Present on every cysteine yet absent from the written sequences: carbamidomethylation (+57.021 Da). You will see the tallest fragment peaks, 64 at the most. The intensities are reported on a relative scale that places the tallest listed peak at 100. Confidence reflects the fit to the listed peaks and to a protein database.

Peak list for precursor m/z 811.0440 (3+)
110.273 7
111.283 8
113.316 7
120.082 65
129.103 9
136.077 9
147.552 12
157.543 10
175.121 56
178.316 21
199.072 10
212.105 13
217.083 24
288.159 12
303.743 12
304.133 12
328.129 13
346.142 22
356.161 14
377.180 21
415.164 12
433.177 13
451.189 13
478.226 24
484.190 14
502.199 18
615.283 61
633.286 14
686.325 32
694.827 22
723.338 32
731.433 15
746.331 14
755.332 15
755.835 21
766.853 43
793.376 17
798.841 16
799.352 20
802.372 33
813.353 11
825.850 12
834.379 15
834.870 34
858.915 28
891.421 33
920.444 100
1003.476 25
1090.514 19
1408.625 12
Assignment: ESFSSIIASGPNSSM[+15.9949]PHAHTSDR
Posterior probability: 99%
Elemental formula: C100H155N31O38S
Cleavages seen: 11 of 22
What each peak is: 120.082: Imm-F; 175.121: y1; 199.072: b2-H2O; 212.105: PN internal; 217.083: b2; 288.159: SSI internal; 346.142: b3-H2O; 356.161: SGPN internal; 377.180: y3; 433.177: b4-H2O; 451.189: b4; 478.226: y4; 615.283: y5; 633.286: b6-H2O; 686.325: y6; 723.338: y14-CH4SO^2+; 746.331: y14-H2O^2+; 755.332: y14^2+; 755.835: y14^2+ isotope; 766.853: y15-CH4SO^2+; 798.841: y15^2+; 802.372: y16-CH4SO^2+; 825.850: y16-NH3^2+; 834.379: y16^2+; 920.444: y8; 1003.476: y9-CH4SO; 1090.514: y10-CH4SO

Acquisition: Digestion of the proteins employed trypsin. Acquisition details: instrument Orbitrap Fusion Lumos, fragmentation HCD.